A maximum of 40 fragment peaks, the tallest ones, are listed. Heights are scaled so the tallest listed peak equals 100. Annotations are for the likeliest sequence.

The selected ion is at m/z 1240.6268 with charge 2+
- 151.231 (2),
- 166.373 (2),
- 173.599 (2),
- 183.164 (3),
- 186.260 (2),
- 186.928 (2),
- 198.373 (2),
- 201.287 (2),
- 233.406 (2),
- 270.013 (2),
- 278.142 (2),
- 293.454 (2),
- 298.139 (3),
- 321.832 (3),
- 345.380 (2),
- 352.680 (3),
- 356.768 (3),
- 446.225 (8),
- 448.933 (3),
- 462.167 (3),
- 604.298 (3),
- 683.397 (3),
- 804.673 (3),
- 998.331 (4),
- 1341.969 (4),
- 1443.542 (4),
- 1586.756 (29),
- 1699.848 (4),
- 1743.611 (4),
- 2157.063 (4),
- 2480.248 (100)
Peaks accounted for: y4 (446.225) | y6 (604.298) | y14 (1586.756) | y15 (1699.848) | precursor (2480.248) | internal PAE (298.139)
Proposed sequence: LPAELQELPGLTHQYWSAPSDK (low, 60%); else something unlisted (low, 40%)

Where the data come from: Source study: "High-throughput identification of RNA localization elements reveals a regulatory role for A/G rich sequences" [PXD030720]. Taxonomy: Mus musculus. Sample details: material: RNA pull-down eluate from differentiated neuronal cell lysate; extract: desthiobiotinylated RNA affinity purification. The proteins were cleaved with trypsin. Analysis was carried out on Q Exactive HF. Multiply charged fragments may be listed at their singly charged m/z, since the data were charge-deconvoluted.